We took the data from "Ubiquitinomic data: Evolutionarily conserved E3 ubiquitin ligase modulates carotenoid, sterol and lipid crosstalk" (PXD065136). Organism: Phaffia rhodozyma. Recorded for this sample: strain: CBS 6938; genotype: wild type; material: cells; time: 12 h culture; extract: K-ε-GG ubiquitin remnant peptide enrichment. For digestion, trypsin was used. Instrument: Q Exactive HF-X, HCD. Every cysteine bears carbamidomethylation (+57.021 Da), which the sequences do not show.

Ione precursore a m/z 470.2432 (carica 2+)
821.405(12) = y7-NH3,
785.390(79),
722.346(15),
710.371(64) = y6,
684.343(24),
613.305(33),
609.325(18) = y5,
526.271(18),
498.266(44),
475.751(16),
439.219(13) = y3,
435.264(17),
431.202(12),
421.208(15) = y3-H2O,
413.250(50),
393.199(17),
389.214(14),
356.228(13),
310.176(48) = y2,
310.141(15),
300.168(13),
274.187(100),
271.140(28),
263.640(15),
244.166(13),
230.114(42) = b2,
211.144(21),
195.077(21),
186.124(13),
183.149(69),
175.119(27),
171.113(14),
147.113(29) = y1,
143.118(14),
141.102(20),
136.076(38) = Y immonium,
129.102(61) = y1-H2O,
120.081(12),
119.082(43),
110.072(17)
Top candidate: TQTGIEYK
Estimated confidence: confident
Theoretical neutral mass: 938.4709 Da | Bond coverage: 5 of 7 | Source protein: FKBP-type peptidyl-prolyl cis-trans isomerase (A0A0F7SVN6) | Residues: 70-77 | Taxon: Phaffia rhodozyma | Observed mass: 938.472 Da | Order taken from the database: T1-Q2, G4-I5